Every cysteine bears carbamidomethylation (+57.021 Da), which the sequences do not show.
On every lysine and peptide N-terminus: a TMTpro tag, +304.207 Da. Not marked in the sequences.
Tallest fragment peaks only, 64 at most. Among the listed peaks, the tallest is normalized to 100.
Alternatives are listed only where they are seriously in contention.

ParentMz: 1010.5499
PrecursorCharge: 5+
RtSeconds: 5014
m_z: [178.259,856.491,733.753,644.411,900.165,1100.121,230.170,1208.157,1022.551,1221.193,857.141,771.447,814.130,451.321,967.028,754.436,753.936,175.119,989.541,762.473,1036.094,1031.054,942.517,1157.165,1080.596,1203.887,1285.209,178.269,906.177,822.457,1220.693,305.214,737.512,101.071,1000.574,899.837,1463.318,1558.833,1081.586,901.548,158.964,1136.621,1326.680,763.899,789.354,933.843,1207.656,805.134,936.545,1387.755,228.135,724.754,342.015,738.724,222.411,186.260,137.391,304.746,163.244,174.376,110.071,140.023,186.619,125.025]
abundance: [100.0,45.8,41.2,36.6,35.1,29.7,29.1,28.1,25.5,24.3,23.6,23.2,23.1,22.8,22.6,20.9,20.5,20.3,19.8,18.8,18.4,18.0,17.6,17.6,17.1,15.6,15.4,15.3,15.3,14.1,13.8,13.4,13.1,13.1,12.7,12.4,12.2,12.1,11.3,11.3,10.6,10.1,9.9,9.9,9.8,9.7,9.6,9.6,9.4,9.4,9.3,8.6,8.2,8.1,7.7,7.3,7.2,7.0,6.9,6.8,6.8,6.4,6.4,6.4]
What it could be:
1. KVHEEEIRELQAQLQEQQVQVEM(+15.99)DMSKPDLTAALR (0.70)
2. KVHEEEIRELQAQLQEQQVQVEMDM(+15.99)SKPDLTAALR (0.15)
The site of the modification is ambiguous.
Protein match: Desmin (Des, P31001); Protein positions: 240-274; Organism: Mus musculus; Observed mass: 5047.713 Da
Peak identities for the leading candidate: y1 +R = 175.119 | y6 = 644.411 | y8 +PD = 856.491 | y11++ +MSK = 753.936 | b1 +K = 737.512 | b10++ = 936.545 | b11++ +Q = 1000.574 | b12++ +A = 1036.094 | b13++ +Q = 1100.121 | b13+++ = 733.753 | b14+++ +L = 771.447 | b15++ +Q = 1220.693 | b15+++ = 814.130 | b16++ +E = 1285.209 | b16+++ = 857.141 | b17+++ +Q = 899.837 | b18+++ +Q = 942.517 | imm Q = 101.071 | imm H = 110.071 | tag ion = 305.214 | y11++ isotope = 754.436 | b17+++ isotope = 900.165 | b15++ isotope = 1221.193

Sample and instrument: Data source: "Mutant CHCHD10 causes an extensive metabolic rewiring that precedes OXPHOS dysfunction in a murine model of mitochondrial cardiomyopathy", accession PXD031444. The origin of the sample is Mus musculus. The sample: material: heart. Enzyme: trypsin. Spectra were recorded on Orbitrap Fusion Lumos using HCD fragmentation.